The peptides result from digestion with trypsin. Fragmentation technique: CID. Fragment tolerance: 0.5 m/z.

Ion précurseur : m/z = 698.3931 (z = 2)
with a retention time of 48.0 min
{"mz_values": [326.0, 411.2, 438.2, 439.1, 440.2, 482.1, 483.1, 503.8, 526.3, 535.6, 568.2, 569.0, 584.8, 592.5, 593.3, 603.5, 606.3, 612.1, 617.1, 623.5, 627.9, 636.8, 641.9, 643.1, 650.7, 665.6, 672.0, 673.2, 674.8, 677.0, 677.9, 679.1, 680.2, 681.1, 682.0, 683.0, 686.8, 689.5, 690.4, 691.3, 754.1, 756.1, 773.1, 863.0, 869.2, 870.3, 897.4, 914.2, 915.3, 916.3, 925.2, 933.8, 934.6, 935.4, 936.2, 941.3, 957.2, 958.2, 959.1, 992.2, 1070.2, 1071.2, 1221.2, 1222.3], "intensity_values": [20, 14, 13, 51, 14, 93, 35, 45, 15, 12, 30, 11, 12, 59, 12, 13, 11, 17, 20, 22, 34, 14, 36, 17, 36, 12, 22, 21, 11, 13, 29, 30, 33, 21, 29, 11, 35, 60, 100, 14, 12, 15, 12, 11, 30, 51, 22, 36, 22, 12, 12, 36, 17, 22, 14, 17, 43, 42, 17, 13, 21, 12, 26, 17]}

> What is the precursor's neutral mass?
1394.772 Da, found by subtracting 1.00728 from the m/z and multiplying the difference by 2.

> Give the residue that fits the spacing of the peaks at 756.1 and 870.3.
Delta = 114.2; match: asparagine (N) (residue mass 114.0).

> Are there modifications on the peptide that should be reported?
Yes, it is modified: carbamidomethylation on C8.

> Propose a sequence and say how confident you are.
LVIISNNC(cam)PPLR, probability 0.99

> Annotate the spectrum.
y4 (482.1), y6 (756.1), y7 (870.3), y8 (957.2), y9 (1070.2), y9++ (535.6), y10++ (592.5), b3 (326.0), b4 (439.1), b7 (754.1), b8 (914.2), a4 (411.2), y11++ or y5 (641.9), precursor-H2O++ (689.5), b4 M+1 (440.2), y4 M+1 (483.1), b8 M+1 (915.3), y9 M+1 (1071.2)

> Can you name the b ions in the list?
b3, b4, b7 and b8.

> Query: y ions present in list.
y4, y6, y7, y8, y9 and y10.